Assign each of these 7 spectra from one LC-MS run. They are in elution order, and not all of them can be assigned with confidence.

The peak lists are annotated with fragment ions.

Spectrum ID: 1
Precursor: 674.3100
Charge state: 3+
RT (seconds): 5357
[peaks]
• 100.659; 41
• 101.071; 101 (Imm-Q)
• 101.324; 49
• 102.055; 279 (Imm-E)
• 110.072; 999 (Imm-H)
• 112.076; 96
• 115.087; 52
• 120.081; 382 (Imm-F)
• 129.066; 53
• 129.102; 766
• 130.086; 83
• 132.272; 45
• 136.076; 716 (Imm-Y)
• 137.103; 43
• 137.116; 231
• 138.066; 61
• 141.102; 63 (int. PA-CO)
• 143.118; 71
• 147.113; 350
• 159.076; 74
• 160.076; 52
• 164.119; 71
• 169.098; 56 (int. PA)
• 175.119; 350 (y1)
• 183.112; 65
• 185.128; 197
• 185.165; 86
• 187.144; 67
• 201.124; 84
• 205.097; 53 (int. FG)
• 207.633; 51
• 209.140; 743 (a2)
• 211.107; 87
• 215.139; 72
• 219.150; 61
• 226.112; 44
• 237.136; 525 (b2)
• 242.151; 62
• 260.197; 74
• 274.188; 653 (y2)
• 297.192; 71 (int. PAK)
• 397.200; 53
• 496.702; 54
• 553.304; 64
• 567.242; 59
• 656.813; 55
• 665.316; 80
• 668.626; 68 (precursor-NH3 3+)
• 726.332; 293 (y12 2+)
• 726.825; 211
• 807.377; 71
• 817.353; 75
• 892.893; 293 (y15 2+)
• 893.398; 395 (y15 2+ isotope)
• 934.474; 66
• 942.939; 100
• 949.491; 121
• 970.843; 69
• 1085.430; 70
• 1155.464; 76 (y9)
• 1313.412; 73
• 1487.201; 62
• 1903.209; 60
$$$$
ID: HVFGQ[+0.9840]PAKADQC[+57.0215]YEDVR (0.50); HVFGQPAKADQ[+0.9840]C[+57.0215]YEDVR (0.35)
The peaks do not settle the modification site.

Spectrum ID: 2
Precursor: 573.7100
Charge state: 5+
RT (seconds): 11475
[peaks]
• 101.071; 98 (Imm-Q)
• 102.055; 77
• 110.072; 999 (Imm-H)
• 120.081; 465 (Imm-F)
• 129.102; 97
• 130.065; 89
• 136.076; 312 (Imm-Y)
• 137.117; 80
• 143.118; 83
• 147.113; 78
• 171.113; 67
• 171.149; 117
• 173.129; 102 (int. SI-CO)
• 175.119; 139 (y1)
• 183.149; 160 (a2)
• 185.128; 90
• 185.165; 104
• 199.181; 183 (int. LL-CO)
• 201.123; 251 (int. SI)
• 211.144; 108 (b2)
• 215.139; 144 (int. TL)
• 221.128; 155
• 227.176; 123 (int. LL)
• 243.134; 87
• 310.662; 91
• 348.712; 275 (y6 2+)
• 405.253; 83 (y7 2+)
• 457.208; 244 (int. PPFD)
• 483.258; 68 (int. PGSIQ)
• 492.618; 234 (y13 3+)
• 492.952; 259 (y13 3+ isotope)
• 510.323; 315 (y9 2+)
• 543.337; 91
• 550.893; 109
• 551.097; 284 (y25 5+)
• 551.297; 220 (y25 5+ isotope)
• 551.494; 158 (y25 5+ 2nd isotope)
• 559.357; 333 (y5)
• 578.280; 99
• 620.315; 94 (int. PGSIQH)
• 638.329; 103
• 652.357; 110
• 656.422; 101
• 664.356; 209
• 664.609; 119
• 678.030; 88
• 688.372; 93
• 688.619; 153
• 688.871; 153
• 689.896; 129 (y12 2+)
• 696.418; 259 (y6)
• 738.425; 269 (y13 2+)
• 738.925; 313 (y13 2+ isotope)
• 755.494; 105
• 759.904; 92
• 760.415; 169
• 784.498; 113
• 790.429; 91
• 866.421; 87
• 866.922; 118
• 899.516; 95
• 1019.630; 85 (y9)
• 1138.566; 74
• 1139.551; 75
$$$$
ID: LPGSIQHVYGAQ[+0.9840]HPPFDPLLHGTLLR (0.35); LPGSIQ[+0.9840]HVYGAQHPPFDPLLHGTLLR (0.35); LPGSIQHVYGAQHPPFDPLLHGTLLR picked at isotope +1 (0.15)

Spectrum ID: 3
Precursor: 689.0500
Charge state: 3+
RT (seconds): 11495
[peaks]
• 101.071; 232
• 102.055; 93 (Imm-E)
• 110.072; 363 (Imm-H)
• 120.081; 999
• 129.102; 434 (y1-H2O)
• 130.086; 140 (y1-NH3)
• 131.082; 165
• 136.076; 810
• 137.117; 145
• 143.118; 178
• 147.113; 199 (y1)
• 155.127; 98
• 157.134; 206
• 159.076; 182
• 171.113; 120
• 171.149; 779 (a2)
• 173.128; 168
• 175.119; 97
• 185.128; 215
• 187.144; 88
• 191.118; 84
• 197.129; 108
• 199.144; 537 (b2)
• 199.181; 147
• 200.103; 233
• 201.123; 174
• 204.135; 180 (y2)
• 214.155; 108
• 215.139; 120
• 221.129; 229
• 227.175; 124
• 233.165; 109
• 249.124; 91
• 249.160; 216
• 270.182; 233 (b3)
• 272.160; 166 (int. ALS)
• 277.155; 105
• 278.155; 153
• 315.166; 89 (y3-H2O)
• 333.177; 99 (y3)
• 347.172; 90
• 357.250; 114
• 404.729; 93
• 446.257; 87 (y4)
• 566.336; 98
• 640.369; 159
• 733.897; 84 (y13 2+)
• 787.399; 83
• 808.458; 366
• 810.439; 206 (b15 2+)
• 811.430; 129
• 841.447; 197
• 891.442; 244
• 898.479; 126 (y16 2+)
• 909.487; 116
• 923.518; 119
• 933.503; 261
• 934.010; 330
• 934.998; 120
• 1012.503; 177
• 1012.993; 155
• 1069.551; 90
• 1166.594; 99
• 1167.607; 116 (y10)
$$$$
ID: VVALSELSVHNEN[+0.9840]LLLEGK (0.45); VVALSELSVHN[+0.9840]ENLLLEGK (0.35); VVALSELSVHNENLLLEGK picked at isotope +1 (0.10)

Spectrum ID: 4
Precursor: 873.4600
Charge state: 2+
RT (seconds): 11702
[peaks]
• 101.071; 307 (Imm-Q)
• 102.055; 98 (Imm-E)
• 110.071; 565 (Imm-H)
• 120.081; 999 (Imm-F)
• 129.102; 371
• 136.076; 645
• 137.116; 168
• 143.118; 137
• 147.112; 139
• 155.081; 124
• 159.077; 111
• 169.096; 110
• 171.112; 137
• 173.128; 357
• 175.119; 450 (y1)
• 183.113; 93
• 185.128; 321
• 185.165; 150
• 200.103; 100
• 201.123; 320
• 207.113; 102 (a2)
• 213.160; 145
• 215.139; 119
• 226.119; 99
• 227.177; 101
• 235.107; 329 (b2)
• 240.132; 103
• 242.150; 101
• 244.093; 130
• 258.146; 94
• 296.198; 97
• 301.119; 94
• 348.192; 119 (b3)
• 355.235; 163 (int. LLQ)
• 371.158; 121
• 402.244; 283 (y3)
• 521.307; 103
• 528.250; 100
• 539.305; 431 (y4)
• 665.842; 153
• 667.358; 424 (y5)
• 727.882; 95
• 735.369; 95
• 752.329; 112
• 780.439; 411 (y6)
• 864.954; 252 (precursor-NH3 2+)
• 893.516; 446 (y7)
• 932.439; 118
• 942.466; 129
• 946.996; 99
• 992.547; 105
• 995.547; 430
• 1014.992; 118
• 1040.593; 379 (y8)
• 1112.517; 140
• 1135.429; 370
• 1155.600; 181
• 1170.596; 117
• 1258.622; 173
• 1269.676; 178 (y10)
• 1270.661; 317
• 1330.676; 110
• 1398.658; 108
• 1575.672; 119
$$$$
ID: FSLENN[+0.9840]FLLQHNIR (0.55); FSLEN[+0.9840]NFLLQHNIR (0.25); FSLENNFLLQHNIR picked at isotope +1 (0.15)

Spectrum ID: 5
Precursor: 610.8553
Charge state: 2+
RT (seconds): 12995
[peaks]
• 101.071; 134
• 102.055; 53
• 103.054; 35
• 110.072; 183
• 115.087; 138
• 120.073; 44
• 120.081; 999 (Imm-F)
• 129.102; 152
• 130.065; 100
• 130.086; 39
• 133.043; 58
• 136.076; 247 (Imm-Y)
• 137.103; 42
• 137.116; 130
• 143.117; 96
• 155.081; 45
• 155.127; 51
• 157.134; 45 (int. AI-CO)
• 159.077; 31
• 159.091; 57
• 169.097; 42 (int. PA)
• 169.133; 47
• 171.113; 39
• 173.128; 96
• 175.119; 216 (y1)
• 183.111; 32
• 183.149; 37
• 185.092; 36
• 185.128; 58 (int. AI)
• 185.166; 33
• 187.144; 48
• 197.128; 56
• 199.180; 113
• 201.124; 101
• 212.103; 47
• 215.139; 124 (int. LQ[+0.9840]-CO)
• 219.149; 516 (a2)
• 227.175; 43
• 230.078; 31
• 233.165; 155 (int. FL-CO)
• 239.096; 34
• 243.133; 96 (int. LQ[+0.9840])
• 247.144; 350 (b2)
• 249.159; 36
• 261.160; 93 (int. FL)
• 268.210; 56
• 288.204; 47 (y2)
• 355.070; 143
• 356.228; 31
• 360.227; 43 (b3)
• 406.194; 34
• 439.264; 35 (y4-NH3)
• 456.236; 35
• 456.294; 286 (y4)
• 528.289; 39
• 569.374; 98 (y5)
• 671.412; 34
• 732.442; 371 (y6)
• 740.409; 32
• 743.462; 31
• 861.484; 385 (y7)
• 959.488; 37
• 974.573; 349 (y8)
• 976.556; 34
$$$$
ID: VFLQ[+0.9840]YLPAIR (0.99)

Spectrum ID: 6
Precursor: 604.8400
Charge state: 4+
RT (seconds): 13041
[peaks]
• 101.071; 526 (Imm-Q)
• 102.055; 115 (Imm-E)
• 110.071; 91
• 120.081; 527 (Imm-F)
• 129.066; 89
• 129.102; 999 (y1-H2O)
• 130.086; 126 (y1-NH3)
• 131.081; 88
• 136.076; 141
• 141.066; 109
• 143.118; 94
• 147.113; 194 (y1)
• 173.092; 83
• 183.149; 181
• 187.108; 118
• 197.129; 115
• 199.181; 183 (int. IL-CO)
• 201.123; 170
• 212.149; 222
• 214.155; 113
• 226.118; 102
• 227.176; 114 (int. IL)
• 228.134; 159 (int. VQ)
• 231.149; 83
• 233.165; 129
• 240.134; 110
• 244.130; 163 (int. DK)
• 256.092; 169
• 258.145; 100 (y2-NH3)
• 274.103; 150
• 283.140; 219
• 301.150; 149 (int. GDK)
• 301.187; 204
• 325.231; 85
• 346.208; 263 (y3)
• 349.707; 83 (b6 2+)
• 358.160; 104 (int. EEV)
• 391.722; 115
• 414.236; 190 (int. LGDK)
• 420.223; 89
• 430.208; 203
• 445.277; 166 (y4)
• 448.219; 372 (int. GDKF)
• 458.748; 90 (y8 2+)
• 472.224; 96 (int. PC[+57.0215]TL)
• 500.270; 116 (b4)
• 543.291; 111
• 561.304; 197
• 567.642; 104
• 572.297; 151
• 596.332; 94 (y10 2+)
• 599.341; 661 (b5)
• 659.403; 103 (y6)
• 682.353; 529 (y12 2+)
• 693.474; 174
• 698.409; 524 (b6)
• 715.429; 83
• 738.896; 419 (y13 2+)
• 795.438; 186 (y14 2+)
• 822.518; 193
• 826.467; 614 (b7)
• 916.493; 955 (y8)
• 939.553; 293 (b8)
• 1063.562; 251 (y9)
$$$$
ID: KLEEVVQILGDKFPC[+57.0215]TLVAQK picked at isotope +1 (0.90)

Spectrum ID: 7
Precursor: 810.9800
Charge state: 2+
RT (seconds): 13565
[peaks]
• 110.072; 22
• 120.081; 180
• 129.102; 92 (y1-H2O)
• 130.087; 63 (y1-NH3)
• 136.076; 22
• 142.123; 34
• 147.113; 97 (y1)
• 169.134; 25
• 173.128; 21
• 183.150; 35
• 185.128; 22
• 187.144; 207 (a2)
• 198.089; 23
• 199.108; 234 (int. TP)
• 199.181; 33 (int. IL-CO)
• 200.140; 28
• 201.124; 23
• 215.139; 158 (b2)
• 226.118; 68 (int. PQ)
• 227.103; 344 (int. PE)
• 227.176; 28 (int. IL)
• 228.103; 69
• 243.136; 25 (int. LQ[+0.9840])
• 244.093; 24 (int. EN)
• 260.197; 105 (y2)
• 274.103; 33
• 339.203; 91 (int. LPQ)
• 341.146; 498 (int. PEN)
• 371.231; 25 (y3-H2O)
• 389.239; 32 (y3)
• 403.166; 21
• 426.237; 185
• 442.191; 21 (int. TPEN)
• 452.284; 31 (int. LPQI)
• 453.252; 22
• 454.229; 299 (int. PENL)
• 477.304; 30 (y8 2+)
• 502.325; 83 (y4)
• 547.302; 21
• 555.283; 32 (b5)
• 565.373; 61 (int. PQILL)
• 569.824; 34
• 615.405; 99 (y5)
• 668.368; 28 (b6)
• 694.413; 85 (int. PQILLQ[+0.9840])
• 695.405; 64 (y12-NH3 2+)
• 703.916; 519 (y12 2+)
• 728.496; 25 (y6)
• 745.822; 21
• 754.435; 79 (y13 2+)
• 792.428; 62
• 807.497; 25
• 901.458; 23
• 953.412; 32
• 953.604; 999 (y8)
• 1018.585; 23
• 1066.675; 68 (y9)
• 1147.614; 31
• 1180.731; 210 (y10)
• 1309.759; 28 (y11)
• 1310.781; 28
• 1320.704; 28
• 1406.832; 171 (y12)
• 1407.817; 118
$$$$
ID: ITPENLPQILLQ[+0.9840]LK (0.99)

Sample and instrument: Derived from Homo sapiens. Recorded for this sample: material: formalin-fixed paraffin-embedded tumor tissue; clinical group: diffuse large B-cell lymphoma; mixed: patient tumor and super-SILAC cell line standard; extract: tryptic peptides, strong anion exchange fractionation. Proteins were proteolysed with trypsin. Spectra were acquired by HCD fragmentation.